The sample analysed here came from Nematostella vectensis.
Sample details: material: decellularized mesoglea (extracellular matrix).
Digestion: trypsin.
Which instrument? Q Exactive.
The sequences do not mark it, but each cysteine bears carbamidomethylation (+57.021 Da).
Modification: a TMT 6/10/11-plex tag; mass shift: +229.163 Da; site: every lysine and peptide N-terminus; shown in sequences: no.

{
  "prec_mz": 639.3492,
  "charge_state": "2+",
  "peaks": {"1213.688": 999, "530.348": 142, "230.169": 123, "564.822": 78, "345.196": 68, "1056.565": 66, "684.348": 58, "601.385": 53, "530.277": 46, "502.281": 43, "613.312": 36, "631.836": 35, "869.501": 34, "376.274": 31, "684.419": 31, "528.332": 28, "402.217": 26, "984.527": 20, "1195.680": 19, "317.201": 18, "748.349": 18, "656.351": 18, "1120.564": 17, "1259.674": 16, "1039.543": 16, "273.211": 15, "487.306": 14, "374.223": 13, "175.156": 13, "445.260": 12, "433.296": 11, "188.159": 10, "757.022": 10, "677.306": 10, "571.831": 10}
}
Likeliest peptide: DGQM(+15.99)APGK
P(correct): 0.99
Modified residues: oxidation on M4
Error: -1.0 ppm
Matched intensity: 35%
Backbone bonds with an ion: 7 of 7
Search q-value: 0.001
Source protein: Uncharacterized protein (NEMVEDRAFT_v1g243536, A7S8C5)
Protein positions: 33-40
Measured neutral mass: 1276.684 Da
Explained peaks: 376.274 -> y1 | 433.296 -> y2 | 530.348 -> y3 | 601.385 -> y4 | 345.196 -> b1 | 402.217 -> b2 | 530.277 -> b3 | 677.306 -> b4 | 748.349 -> b5 | 684.419 -> y5-CH4SO | 869.501 -> y7-CH4SO | 613.312 -> b4-CH4SO | 684.348 -> b5-CH4SO | 317.201 -> a1 | 374.223 -> a2 | 502.281 -> a3 | 230.169 -> cleaved tag